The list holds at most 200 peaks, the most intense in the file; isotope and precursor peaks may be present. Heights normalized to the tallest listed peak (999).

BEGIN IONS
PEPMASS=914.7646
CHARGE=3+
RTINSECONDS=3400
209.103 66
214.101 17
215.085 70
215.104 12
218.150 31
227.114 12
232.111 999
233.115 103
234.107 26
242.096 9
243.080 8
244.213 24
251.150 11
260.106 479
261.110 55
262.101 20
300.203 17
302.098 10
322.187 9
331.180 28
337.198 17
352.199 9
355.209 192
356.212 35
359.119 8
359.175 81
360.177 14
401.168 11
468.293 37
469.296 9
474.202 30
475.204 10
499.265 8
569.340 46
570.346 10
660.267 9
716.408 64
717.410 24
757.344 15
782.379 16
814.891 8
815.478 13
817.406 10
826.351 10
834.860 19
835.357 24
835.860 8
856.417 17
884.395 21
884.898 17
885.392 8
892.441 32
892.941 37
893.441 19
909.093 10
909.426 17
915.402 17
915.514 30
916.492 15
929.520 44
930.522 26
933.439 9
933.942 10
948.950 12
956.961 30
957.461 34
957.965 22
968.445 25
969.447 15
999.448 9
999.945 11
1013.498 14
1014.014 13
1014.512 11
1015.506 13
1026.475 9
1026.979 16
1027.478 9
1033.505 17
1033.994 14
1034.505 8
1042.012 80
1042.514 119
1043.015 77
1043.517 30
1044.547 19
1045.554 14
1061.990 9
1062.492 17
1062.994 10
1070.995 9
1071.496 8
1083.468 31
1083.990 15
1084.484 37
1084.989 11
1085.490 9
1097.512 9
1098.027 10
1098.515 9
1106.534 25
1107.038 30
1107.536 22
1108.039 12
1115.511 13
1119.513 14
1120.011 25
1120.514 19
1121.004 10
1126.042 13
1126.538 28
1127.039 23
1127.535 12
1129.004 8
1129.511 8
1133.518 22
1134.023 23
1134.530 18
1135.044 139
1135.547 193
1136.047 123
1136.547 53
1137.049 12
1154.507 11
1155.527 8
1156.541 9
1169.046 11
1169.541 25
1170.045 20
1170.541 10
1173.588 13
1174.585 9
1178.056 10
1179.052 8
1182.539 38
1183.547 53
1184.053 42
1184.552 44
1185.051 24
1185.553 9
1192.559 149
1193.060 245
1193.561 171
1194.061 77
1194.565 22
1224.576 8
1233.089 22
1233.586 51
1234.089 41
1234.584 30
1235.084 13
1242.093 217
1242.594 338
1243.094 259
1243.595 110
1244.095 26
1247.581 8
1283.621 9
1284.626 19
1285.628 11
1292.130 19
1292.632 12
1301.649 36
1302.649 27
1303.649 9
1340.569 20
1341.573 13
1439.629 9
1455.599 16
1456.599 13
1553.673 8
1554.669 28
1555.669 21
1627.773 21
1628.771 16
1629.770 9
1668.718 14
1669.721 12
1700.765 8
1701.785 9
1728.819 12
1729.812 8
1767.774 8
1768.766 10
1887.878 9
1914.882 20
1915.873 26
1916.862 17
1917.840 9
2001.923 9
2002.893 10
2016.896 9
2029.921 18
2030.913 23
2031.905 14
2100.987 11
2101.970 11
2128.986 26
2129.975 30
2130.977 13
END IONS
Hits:
- C[Carbamidomethyl]VVDGEGIERPNDQEDNVFTIHAK (very high)
Modifications: carbamidomethylation on C1; Molecular formula: C115H180N34O42S; Monoisotopic mass: 2741.2715 Da; Explained intensity: 78%; Backbone bonds with an ion: 19 of 23; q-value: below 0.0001; Protein match: Filamin 2, putative (EHI_104630, C4LZ72); Residues: 568-591; Measured neutral mass: 2741.272 Da
Identified fragments:
  209.103 int. HA
  215.104 int. VD
  218.150 y2
  232.111 a2
  233.115 a2 iso1
  242.096 b2-H2O
  251.150 int. IH
  260.106 b2
  261.110 b2 iso1
  302.098 int. DGE
  322.187 int. IHA
  331.180 a3
  337.198 y3-H2O
  352.199 int. TIH
  355.209 y3
  356.212 y3 iso1
  359.119 int. EDN
  359.175 b3
  360.177 b3 iso1
  401.168 int. VDGE
  468.293 y4
  469.296 y4 iso1
  474.202 b4
  475.204 b4 iso1
  499.265 int. FTIH
  569.340 y5
  570.346 y5 iso1
  660.267 b6
  716.408 y6
  717.410 y6 iso1
  757.344 y13-NH3^2
  815.478 y7
  892.441 y15^2
  892.941 y15^2 iso1
  893.441 y15^2 iso2
  909.093 precursor-NH3^3
  909.426 precursor-NH3^3 iso1
  929.520 y8
  930.522 y8 iso1
  956.961 y16^2
  957.461 y16^2 iso1
  957.965 y16^2 iso2
  1013.498 y17^2
  1033.505 y18-NH3^2
  1042.012 y18^2
  1042.514 y18^2 iso1
  1043.015 y18^2 iso2
  1043.517 y18^2 iso3
  1044.547 y9
  1045.554 y9 iso1
  1097.512 b10-H2O
  1098.515 b10-H2O iso1
  1106.534 y19^2
  1107.038 y19^2 iso1
  1107.536 y19^2 iso2
  1108.039 y19^2 iso3
  1115.511 b10
  1126.042 y20-H2O^2
  1126.538 y20-NH3^2
  1127.039 y20-NH3^2 iso1
  1127.535 y20-NH3^2 iso2
  1129.004 b20-H2O^2
  1129.511 b20-H2O^2 iso1
  1135.044 y20^2
  1135.547 y20^2 iso1
  1136.047 y20^2 iso2
  1136.547 y20^2 iso3
  1173.588 y10
  1174.585 y10 iso1
  1183.547 y21-H2O^2
  1184.053 y21-H2O^2 iso1
  1184.552 y21-H2O^2 iso2
  1185.051 y21-H2O^2 iso3
  1192.559 y21^2
  1193.060 y21^2 iso1
  1193.561 y21^2 iso2
  1194.061 y21^2 iso3
  1233.089 y22-H2O^2
  1233.586 y22-NH3^2
  1234.089 y22-NH3^2 iso1
  1234.584 y22-NH3^2 iso2
  1235.084 y22-NH3^2 iso3
  1242.093 y22^2
  1242.594 y22^2 iso1
  1243.094 y22^2 iso2
  1243.595 y22^2 iso3
  1284.626 y11-NH3
  1285.628 y11-NH3 iso1
  1301.649 y11
  1302.649 y11 iso1
  1303.649 y11 iso2
  1627.773 y14
  1628.771 y14 iso1
  1629.770 y14 iso2

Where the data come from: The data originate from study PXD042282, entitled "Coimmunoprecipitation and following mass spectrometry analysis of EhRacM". organism=Entamoeba histolytica HM-1:IMSS. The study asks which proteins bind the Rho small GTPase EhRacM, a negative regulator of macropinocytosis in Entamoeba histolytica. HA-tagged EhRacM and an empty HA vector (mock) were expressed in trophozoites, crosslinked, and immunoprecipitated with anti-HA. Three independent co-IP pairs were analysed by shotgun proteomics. Conditions of this sample: strain: HM-1:IMSS; material: trophozoites; genotype: empty vector (pEhEx-HA mock); treatment: DSP crosslinking; medium: BIS medium; extract: anti-HA co-immunoprecipitation eluate. Enzymatic digestion was performed using trypsin. MS used: Orbitrap Fusion Lumos.